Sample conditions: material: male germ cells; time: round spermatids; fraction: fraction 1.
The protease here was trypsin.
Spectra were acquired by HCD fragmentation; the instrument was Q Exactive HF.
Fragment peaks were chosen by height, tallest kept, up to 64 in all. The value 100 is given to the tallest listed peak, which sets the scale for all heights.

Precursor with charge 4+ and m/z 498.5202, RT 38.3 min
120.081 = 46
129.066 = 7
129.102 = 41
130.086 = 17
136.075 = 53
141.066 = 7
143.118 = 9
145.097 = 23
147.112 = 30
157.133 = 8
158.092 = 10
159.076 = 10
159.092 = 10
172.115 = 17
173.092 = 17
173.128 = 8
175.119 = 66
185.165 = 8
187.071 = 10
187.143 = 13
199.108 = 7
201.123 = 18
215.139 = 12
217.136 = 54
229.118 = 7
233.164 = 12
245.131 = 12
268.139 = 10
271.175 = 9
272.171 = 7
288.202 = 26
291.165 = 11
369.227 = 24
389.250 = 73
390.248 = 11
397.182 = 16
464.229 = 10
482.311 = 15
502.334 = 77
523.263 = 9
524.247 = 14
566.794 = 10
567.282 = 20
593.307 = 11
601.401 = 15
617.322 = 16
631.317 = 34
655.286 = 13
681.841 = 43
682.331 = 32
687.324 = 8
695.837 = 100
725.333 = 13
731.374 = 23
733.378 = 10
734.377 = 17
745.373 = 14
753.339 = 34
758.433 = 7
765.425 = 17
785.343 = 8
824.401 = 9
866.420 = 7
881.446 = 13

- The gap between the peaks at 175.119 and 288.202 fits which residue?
  The step is 113.083; leucine or isoleucine (L/I) has residue mass 113.084 and matches it.

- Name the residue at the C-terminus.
  Arginine, i.e. R.

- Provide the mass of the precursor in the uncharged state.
  The m/z less the proton mass (1.00728), all multiplied by 4, is 1990.052 Da.

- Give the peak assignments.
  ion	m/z
y1-NH3+	158.092
y1+	175.119
b2+	268.139
y2-NH3+	271.175
y2+	288.202
y3+	389.250
b3+	397.182
b11+++	464.229
y4+	502.334
b9++	566.794
y5+	601.401
b10++	631.317
b11-NH3++	687.324
b11++	695.837
b12++	745.373

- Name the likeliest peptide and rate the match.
  [-17.0265]-QREPQKRPEEEVLTLR (confident, 99%)

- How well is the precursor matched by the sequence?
  Error -4.0 ppm vs. calculated m/z 498.5222.

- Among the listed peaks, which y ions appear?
  y1, y2, y3, y4 and y5.

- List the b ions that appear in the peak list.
  b2, b3, b9, b10, b11 and b12.

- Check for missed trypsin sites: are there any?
  2, namely after R2 and K6.